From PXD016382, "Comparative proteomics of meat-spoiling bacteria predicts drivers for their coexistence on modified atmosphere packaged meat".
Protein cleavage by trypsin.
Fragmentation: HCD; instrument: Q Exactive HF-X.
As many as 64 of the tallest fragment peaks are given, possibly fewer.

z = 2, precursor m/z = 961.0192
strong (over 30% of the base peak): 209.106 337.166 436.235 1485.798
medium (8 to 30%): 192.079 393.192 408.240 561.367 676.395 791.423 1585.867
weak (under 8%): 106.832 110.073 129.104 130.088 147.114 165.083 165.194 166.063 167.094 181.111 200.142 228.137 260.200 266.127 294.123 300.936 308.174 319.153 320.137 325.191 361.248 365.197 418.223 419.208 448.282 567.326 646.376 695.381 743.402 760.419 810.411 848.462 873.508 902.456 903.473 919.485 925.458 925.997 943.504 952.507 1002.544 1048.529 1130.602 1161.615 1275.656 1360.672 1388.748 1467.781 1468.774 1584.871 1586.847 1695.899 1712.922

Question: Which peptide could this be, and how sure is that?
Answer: AHQVPLNLEQN(deam)DLSTLK, secure

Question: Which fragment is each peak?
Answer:
ion	m/z
b3	337.166
b2	209.106
b4	436.235
y13	1485.798
y6	676.395
a4	408.240
y7	791.423
y5	561.367
y14 M+1	1585.867
precursor-NH3++	952.507
y14	1584.871
y13++	743.402
int QV	228.137
a2	181.111
y9	1048.529
int QV-CO	200.142
y1	147.114
y8	919.485
b3-H2O	319.153
y13-NH3	1468.774
y4	448.282
y11	1275.656
y10	1161.615
y3	361.248
b3-NH3	320.137
y2	260.200
int HQV	365.197
y8-NH3	902.456
immonium H	110.073
y15	1712.922
b8	873.508
y13-H2O	1467.781
y15-NH3	1695.899
b4-NH3	419.208
int QVP	325.191
y1-H2O	129.104
b4-H2O	418.223
b7	760.419
b6	646.376
b9	1002.544
int HQ	266.127
b10	1130.602
int PLNLEQ	695.381
y12	1388.748
y1-NH3	130.088
b12	1360.672

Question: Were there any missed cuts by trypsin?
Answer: None were missed.

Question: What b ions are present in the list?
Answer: b2, b3, b4, b6, b7, b8, b9, b10 and b12.

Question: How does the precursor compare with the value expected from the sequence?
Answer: The error is +14.9 ppm relative to the theoretical m/z of 961.0049.

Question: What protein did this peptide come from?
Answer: Phosphoketolase family protein (KII88_08430, A0AB35G1H8, Leuconostoc gelidum), residues 314 to 330.